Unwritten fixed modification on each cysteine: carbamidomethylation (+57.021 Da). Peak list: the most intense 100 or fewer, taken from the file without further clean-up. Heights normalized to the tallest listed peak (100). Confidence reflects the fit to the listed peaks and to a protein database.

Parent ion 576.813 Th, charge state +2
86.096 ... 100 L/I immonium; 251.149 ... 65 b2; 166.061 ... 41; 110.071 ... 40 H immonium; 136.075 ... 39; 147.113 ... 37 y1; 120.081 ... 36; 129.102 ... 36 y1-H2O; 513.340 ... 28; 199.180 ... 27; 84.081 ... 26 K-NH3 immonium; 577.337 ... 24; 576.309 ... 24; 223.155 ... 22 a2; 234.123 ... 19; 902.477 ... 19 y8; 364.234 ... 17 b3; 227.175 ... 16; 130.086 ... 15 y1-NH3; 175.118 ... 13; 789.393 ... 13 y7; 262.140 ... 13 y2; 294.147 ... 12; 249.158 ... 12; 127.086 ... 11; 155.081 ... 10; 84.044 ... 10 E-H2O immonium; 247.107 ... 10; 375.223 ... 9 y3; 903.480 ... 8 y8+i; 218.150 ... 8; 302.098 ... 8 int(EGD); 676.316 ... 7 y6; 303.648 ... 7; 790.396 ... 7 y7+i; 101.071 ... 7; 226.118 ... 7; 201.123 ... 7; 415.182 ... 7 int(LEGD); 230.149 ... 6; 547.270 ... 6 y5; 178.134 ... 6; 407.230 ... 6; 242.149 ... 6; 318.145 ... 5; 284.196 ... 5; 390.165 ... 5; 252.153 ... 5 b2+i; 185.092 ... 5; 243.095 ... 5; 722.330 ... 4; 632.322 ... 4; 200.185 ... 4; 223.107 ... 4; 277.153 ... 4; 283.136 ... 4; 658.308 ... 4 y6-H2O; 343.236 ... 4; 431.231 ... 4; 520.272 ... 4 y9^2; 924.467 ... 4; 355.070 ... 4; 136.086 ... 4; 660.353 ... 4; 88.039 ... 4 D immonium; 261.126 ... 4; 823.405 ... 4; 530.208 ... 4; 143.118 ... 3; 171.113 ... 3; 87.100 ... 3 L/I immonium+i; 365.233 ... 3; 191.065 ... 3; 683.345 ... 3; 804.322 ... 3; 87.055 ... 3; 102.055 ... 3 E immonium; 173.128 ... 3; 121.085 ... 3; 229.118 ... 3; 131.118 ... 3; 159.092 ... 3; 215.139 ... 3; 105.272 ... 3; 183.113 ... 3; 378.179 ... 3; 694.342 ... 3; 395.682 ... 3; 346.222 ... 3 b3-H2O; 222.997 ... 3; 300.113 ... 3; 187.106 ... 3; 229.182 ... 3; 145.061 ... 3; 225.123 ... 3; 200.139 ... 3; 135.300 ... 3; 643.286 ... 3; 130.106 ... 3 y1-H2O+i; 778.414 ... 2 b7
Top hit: IHLLEGDLDK
Certainty: very strong
Other contenders: none close
Theoretical neutral mass: 1151.6186 Da
Protein: BBSome complex member BBS4 (BBS4, Q96RK4)
Residues: 177-186
Protein's organism: Homo sapiens

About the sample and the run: Species in the dataset: Caenorhabditis elegans and Homo sapiens. Digestion protease: trypsin. Fragmentation by HCD; spectra measured on Q Exactive HF.